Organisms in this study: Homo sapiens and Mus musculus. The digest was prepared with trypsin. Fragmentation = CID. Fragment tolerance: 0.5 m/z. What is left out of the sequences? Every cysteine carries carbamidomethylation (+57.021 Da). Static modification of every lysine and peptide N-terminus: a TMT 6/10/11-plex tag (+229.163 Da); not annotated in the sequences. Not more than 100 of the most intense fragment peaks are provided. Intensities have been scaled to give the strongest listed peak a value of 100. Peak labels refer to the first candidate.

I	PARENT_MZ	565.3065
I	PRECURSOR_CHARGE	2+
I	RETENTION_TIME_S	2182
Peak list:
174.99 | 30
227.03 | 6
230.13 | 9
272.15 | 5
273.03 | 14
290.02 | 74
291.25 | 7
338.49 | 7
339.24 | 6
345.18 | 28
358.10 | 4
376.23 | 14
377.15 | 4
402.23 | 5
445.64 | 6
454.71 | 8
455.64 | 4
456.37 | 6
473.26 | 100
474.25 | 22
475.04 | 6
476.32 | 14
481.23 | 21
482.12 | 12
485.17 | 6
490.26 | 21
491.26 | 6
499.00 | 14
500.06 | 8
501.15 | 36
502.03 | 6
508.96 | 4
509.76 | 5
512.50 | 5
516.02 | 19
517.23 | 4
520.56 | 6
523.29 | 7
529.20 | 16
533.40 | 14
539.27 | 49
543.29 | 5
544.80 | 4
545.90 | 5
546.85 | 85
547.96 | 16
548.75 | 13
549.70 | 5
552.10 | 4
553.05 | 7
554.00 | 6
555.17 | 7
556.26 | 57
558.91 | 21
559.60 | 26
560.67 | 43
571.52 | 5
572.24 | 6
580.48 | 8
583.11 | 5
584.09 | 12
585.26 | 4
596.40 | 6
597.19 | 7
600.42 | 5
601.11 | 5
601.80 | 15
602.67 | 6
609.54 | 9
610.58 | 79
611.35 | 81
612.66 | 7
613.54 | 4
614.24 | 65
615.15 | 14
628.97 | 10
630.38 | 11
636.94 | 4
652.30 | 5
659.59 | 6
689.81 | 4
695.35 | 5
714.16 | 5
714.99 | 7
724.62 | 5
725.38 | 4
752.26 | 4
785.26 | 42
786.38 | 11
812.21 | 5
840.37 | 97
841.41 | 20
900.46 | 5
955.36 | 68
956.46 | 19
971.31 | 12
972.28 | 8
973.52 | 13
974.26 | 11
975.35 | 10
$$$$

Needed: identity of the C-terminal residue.
Arginine [R].

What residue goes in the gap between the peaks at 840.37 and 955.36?
Observed 114.99, residue mass 115.03, matched to aspartate (D).

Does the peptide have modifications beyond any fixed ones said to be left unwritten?
No, nothing to report.

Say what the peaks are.
473.26 [a3] | 840.37 [b6] | 290.02 [y2] | 955.36 [b7] | 614.24 [b4] | 556.26 [precursor-H2O^2] | 785.26 [y7] | 501.15 [b3] | 174.99 [y1] | 345.18 [b1] | 841.41 [b6 isotope] | 956.46 [b7 isotope] | 516.02 [y4] | 615.15 [b4 isotope] | 273.03 [y2-NH3] | 786.38 [y7 isotope] | 502.03 [b3 isotope]

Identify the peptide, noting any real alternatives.
DGVLPEDR
Confidence: highly likely